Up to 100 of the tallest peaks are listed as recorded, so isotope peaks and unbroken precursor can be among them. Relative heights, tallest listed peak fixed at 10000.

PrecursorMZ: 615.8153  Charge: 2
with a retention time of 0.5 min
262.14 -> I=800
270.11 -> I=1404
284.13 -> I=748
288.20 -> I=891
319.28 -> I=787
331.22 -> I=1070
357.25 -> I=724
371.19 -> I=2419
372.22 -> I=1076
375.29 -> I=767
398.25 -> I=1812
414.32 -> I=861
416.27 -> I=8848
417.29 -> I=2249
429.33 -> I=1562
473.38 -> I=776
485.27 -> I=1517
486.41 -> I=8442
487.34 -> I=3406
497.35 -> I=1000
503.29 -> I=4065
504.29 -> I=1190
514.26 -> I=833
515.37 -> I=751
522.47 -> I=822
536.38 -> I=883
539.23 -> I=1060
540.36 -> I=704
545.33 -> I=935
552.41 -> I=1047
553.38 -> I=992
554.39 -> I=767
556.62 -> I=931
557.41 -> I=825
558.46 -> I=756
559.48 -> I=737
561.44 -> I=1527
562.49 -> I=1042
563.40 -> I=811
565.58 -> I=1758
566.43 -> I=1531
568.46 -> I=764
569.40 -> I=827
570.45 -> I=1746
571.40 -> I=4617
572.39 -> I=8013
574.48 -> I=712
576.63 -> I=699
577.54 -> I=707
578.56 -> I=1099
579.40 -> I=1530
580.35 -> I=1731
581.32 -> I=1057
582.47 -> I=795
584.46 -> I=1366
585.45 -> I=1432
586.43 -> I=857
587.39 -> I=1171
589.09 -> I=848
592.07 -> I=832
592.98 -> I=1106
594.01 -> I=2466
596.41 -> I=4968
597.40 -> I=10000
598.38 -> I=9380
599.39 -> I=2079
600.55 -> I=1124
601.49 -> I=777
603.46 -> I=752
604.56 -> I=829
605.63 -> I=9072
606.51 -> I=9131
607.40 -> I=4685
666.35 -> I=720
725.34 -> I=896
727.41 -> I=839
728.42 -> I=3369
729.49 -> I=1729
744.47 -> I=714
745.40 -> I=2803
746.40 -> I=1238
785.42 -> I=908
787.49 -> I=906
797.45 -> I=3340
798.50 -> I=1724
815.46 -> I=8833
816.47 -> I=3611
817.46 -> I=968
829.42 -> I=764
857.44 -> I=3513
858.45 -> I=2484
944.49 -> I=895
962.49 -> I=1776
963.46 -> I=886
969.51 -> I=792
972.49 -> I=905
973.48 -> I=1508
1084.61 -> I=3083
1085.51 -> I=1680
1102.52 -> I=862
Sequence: TRLDEISPGDK
Reliability: secure, 98%
Alternatives: none
Chemical formula: C51H87N15O20
Mass error: -7.4 ppm
Explained intensity: 39%
Observed mass: 1229.616 Da
Order not shown by the fragments: T1-R2, E5-I6
Fragment matches:
mz,ion
606.51,p-H2O++
416.27,y4
815.46,b7
486.41,b4
503.29,y5
816.47,b7 isotope
487.34,b4 isotope
728.42,b6
797.45,b7-H2O
1084.61,b10
745.40,y7
371.19,b3
417.29,y4 isotope
398.25,y4-H2O
729.49,b6 isotope
798.50,b7-H2O isotope
1085.51,b10 isotope
485.27,y5-H2O or b9++
973.48,y9
746.40,y7 isotope
504.29,y5 isotope
727.41,y7-H2O
262.14,y2
969.51,b9
319.28,y3

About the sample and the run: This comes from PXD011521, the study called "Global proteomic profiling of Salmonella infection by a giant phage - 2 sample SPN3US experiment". Protein digestion was performed with trypsin. Measurements were performed with LTQ Orbitrap Velos as the instrument. Fragment tolerance: 0.5 m/z.